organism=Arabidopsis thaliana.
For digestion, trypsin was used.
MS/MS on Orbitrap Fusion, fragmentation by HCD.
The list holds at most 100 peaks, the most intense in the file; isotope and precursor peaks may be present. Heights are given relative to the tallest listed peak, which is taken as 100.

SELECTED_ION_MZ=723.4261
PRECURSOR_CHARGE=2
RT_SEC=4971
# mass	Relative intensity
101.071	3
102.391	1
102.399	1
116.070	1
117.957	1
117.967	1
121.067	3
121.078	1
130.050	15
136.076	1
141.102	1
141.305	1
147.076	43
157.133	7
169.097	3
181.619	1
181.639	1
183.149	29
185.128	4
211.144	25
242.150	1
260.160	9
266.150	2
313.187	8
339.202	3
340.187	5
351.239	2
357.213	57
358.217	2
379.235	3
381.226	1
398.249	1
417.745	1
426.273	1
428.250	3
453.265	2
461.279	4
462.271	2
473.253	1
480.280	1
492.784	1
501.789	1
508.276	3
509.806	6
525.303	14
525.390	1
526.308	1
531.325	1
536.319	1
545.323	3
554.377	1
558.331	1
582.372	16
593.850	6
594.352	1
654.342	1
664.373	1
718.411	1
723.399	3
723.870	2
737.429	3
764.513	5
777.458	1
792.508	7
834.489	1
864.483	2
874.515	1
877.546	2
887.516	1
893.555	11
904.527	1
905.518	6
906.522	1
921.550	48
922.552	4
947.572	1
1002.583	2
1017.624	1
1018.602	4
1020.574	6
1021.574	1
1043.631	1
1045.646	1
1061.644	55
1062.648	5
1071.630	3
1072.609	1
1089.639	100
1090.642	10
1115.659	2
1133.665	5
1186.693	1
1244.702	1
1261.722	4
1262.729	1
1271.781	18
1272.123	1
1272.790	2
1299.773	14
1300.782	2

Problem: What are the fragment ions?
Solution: 101.071 immonium Q; 130.050 y1-NH3+; 141.102 internal-PA-CO; 147.076 y1+; 157.133 a2+; 169.097 internal-PA; 183.149 internal-PL-CO; 185.128 b2+; 211.144 internal-PL; 242.150 y2-H2O+; 260.160 y2+; 266.150 internal-PAP; 313.187 b3+; 339.202 y3-H2O+; 340.187 y3-NH3+; 357.213 y3+; 358.217 y3+ iso1; 379.235 internal-PAPI; 398.249 internal-QLR; 426.273 b4+; 428.250 y4+; 461.279 b8++; 501.789 y9-H2O++; 508.276 y5-NH3+; 509.806 b9++; 525.303 y5+; 526.308 y5+ iso1; 536.319 b10-H2O++; 545.323 b10++; 554.377 a5+; 558.331 y10-H2O++; 582.372 b5+; 593.850 b11++; 594.352 b11++ iso1; 654.342 y6+; 764.513 a7+; 792.508 b7+; 864.483 y8+; 893.555 a8+; 904.527 b8-NH3+; 921.550 b8+; 922.552 b8+ iso1; 1018.602 b9+; 1020.574 y9+; 1021.574 y9+ iso1; 1061.644 a10+; 1062.648 a10+ iso1; 1071.630 b10-H2O+; 1072.609 b10-NH3+; 1089.639 b10+; 1090.642 b10+ iso1; 1115.659 y10-H2O+; 1133.665 y10+; 1186.693 b11+; 1244.702 y11-NH3+; 1261.722 y11+; 1262.729 y11+ iso1; 1271.781 a12+; 1272.790 a12+ iso1; 1299.773 b12+; 1300.782 b12+ iso1

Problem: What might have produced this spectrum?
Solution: AIQLRPLEPAPIQ
Match confidence: near certain